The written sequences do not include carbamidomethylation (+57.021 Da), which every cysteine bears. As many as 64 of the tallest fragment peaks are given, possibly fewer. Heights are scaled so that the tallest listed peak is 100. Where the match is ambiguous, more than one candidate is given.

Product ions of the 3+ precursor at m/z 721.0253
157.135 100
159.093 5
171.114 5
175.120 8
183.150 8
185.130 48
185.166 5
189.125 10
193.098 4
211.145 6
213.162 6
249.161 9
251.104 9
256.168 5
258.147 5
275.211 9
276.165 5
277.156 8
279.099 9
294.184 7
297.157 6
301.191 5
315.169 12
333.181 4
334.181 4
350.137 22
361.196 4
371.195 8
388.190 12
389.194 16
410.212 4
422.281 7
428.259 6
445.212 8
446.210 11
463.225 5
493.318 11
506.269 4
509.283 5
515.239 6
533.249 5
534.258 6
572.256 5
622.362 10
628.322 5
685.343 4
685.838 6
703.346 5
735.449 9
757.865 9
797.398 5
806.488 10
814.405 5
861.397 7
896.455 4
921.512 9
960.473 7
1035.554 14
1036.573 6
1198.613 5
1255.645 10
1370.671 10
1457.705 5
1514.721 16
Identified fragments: 157.135 a2 | 171.114 internal LG | 185.130 b2 | 249.161 internal YL-CO | 251.104 internal DY-CO | 256.168 b3 | 258.147 internal LGS | 275.211 y2 | 277.156 internal YL | 279.099 internal DY | 334.181 internal YLG | 350.137 internal ADY | 371.195 b4 | 422.281 y3 | 463.225 internal IADY | 493.318 y4 | 509.283 y9-H2O++ | 534.258 b5 | 622.362 y5 | 628.322 y11++ | 685.838 y12++ | 735.449 y6 | 757.865 y14++ | 806.488 y7 | 814.405 y15++ | 921.512 y8 | 1035.554 y9 | 1198.613 y10 | 1255.645 y11 | 1370.671 y12 | 1457.705 y13 | 1514.721 y14
Putative peptide: AIADYLGSN[Deamidated]GYNDALEAFKK, 0.99
Modifications: deamidation on N9 | Error: +7.7 ppm | Bond coverage: 17 of 19 | From protein: Lissencephaly-1 homolog (A0A8R2QT64) | Residues: 16-35 | Measured neutral mass: 2160.054 Da | Residues the ladder does not order: A1-I2

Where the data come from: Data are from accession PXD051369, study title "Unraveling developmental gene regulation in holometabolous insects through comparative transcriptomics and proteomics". organism=Bombyx mori. Sample conditions: material: whole animal; time: egg, freshly laid (white); stage: egg. Enzymatic digestion was performed using trypsin. How were the spectra acquired? On Orbitrap Exploris 480, using HCD.